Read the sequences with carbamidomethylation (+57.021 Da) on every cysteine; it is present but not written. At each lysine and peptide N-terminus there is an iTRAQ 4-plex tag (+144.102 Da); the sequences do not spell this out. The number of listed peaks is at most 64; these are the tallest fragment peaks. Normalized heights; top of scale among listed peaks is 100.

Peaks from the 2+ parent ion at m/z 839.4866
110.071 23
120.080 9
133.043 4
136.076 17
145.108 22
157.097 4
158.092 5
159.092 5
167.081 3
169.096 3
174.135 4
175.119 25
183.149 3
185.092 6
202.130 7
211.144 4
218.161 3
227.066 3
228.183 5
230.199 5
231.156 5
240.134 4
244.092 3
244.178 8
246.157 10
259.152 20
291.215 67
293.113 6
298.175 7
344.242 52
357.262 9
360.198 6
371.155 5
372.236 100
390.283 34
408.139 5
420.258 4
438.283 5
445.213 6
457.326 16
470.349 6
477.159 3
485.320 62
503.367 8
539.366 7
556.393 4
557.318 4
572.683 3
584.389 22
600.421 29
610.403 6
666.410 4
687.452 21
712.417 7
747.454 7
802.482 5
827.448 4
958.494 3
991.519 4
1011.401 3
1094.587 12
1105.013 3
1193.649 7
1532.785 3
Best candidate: GGLIVYEDSPLVK [confident]
PTMs: only the fixed ones
Precursor mass error: -0.4 ppm
Share of listed intensity explained: 73%
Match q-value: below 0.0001
Neutral mass: 1676.959 Da
Order taken from the database: none
Peak annotations: 136.08 imm. Y; 145.11 tag ion; 157.10 int SP-CO; 167.08 int SP-H2O; 174.14 a1; 183.15 int PL-CO; 185.09 int SP; 202.13 b1; 211.14 int PL; 231.16 a2; 259.15 b2; 291.22 y1; 293.11 int YE; 298.18 int SPL; 344.24 a3; 372.24 b3; 390.28 y2; 408.14 int YED; 457.33 a4; 485.32 b4; 503.37 y3; 556.39 a5; 584.39 b5; 600.42 y4; 687.45 y5; 747.45 b6; 802.48 y6; 991.52 b8; 1094.59 y8; 1193.65 y9

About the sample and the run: The sample originates from Mus musculus. Proteins were cut into peptides with trypsin. Which instrument? Q Exactive.